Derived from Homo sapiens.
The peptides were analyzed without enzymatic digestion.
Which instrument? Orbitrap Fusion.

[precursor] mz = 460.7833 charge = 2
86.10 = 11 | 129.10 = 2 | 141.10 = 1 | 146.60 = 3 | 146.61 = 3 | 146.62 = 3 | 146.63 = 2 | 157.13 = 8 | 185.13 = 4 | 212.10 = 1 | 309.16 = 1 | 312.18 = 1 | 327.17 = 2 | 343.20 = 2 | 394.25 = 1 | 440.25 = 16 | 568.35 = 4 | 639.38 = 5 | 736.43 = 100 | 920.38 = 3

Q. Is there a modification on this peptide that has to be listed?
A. No, nothing to report.

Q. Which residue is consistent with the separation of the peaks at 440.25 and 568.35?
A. Gap: 128.10 | Match: lysine (K) | Residue mass: 128.09

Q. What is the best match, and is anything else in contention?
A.
#1 ALPAKPPNL (99%)

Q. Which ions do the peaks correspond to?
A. 343.20 -> y3 +PNL; 440.25 -> y4 +P; 568.35 -> y5 +K; 639.38 -> y6 +A; 736.43 -> y7 +P; 185.13 -> b2 +AL; 157.13 -> a2; 212.10 -> int PN; 309.16 -> int PPN; 394.25 -> int PAKP; 86.10 -> imm L/I

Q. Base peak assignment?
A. m/z 736.43 is identified as y7, representing the last 7 residues (PAKPPNL), charge 1+.

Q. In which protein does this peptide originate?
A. Protein FAM89A (FAM89A, Q96GI7), residues 78 to 86.

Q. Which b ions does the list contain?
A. b2.

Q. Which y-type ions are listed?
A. y3, y4, y5, y6 and y7.